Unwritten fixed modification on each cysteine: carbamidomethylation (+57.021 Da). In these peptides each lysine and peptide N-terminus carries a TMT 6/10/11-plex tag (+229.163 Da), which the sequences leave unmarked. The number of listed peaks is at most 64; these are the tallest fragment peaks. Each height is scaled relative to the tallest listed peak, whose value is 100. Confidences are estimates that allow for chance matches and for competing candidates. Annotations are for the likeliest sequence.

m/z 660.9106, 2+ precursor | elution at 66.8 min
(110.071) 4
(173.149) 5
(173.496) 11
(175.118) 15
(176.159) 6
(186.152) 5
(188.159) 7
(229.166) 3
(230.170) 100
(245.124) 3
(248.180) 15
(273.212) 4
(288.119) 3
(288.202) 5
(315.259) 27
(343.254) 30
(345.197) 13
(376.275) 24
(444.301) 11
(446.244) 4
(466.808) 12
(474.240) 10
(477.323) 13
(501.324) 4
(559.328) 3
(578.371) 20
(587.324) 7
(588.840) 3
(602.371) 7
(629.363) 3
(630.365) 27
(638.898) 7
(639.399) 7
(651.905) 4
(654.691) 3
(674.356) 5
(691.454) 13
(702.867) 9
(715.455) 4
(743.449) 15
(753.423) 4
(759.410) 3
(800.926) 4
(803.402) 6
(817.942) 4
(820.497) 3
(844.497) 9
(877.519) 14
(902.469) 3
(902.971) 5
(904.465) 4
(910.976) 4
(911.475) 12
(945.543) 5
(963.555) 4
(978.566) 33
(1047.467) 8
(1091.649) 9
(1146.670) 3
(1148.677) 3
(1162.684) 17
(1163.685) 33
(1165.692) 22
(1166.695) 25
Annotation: 376.28 (y1 +K); 477.32 (y2 +T); 578.37 (y3 +T); 691.45 (y4 +I); 820.50 (y5 +E); 877.52 (y6 +G); 978.57 (y7 +T); 343.25 (b1 +I); 444.30 (b2 +T); 501.32 (b3 +G); 630.37 (b4 +E); 743.45 (b5 +I); 844.50 (b6 +T); 945.54 (b7 +T); 315.26 (a1); 602.37 (a4); 715.46 (a5); 651.91 (precursor-H2O²⁺); 288.12 (int TGE); 230.17 (intact tag)
Likeliest peptide: ITGEITTK
Confidence: firm
Alternatives: none close
Theoretical neutral mass: 1319.8066 Da
Mass error: +0.0 ppm
Matched intensity: 52%
Bonds covered: 7 of 7
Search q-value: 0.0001
Precursor neutral mass: 1319.807 Da
Order not shown by the fragments: none

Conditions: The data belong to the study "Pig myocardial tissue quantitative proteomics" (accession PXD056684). The biological source of the sample is Sus scrofa domesticus. The study asks how low cumulative doses of doxorubicin affect the myocardium of pigs with pre-existing left ventricular pressure overload from aortic banding. Sixteen pigs were split into control, doxorubicin, banding and banding plus doxorubicin groups, and the heart tissue was analysed by TMT10plex quantitative proteomics, with groups mixed within each multiplex run. The sample: strain: Large White; material: myocardial tissue. enzyme=trypsin. MS/MS on Orbitrap Fusion, fragmentation by HCD.